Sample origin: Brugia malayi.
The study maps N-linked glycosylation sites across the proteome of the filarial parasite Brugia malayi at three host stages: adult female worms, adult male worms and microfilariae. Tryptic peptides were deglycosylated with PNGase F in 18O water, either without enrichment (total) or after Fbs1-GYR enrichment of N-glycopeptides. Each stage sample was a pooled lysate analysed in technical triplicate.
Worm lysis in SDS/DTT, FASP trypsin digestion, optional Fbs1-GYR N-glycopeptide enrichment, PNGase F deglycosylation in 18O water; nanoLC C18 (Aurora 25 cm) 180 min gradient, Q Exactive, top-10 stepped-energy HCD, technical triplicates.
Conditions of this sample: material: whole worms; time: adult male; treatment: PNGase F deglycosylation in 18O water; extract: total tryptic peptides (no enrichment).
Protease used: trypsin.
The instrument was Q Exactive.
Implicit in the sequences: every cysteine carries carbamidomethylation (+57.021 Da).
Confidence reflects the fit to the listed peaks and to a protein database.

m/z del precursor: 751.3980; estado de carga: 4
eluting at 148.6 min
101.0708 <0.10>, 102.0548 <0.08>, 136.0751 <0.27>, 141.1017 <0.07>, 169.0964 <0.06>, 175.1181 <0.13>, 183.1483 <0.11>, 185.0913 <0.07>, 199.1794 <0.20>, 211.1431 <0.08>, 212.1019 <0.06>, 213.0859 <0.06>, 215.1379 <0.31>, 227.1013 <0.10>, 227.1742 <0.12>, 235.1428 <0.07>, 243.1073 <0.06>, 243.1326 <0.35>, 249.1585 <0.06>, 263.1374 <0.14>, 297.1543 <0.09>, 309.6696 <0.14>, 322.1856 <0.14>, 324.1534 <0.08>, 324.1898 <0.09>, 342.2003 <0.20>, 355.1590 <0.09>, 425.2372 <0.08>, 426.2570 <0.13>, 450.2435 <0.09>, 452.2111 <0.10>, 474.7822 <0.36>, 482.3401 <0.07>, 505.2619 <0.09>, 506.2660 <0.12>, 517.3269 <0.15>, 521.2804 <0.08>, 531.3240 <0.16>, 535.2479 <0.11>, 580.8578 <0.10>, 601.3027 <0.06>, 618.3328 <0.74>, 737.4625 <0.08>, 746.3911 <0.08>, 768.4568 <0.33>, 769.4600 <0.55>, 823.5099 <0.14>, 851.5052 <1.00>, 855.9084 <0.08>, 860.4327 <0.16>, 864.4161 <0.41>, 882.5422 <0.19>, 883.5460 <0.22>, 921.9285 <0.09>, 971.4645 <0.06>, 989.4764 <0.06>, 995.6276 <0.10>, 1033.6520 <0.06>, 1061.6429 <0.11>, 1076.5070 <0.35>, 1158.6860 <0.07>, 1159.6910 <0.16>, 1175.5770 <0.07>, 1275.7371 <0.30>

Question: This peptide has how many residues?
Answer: The peptide has 27 residues.

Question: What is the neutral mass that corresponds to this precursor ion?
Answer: A neutral mass of 3001.563 Da follows from (m/z − 1.00728) × 4.

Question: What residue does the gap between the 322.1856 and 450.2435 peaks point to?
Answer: The peaks are 128.0579 apart, matching glutamine (Q) with residue mass 128.0586.

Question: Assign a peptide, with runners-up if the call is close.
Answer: LIVRPASNPLVDPPEQTVSENQPAQFR [very strong]

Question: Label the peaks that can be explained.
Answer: 101.0708 (imm(Q)), 102.0548 (imm(E)), 141.1017 (int PA-CO), 169.0964 (int PA), 175.1181 (y1+), 183.1483 (int PL-CO), 185.0913 (int DP-CO), 199.1794 (a2+), 211.1431 (int PL), 212.1019 (int NP), 213.0859 (int DP), 227.1013 (int PE), 227.1742 (b2+), 243.1073 (int NQ), 297.1543 (int QPA), 309.6696 (y5++), 322.1856 (y2+), 324.1534 (int PPE), 355.1590 (int PEQ), 425.2372 (int PLVD), 426.2570 (b8++), 450.2435 (y3+), 452.2111 (int PPEQ), 474.7822 (b9++), 482.3401 (b4+), 521.2804 (y4+), 531.3240 (b10++), 580.8578 (b11++), 601.3027 (y5-NH3+), 618.3328 (y5+), 737.4625 (b7+), 746.3911 (y6+), 823.5099 (a8+), 851.5052 (b8+), 855.9084 (y15-NH3++), 860.4327 (y7+), 864.4161 (y15++), 921.9285 (y16++), 971.4645 (y17++), 989.4764 (y8+), 1033.6520 (a10+), 1061.6429 (b10+), 1076.5070 (y9+), 1175.5770 (y10+), 1275.7371 (b12+)